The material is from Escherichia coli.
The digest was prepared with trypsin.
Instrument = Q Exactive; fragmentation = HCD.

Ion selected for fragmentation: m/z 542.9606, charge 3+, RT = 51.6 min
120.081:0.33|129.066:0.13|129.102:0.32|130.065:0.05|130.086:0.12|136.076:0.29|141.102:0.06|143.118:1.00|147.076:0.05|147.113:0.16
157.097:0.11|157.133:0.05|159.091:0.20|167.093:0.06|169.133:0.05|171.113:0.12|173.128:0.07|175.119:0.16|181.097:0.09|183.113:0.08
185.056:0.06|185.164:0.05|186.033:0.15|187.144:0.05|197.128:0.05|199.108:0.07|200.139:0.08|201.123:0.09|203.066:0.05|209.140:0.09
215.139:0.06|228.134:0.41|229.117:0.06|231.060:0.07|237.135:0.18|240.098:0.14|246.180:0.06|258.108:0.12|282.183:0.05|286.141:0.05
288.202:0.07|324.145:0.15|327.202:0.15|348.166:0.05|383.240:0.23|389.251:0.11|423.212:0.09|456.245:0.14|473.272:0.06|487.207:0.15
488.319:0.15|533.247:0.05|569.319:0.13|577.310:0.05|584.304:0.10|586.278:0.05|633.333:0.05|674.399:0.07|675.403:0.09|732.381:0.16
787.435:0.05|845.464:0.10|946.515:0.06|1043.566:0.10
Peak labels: 147.113 [y1], 246.180 [y2], 383.240 [y3], 569.319 [y4], 732.381 [y5], 845.464 [y6], 946.515 [y7], 1043.566 [y8], 171.113 [b1], 228.134 [b2], 327.202 [b3], 456.245 [b4], 584.304 [b5], 129.102 [y1-H2O], 130.086 [y1-NH3], 577.310 [y9-H2O++], 143.118 [a1], 200.139 [a2], 157.097 [int GV], 181.097 [int PT-H2O], 187.144 [int TL-CO], 197.128 [int TL-H2O], 199.108 [int PT], 201.123 [int VE-CO], 209.140 [int HV-CO], 215.139 [int TL], 229.117 [int VE], 237.135 [int HV], 240.098 [int EQ-H2O], 258.108 [int EQ], 286.141 [int GVE], 324.145 [int WH], 423.212 [int WHV], 487.207 [int YWH], 586.278 [int YWHV], 136.076 [Y immonium], 159.091 [W immonium]
Candidate: [Carbamidomethyl]-LGVEQPTLYWHVK
Estimated confidence: 90%
Monoisotopic mass: 1625.8566 Da
Matched intensity: 71%
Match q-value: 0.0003
Taxon: Escherichia coli
Order not shown by the fragments: none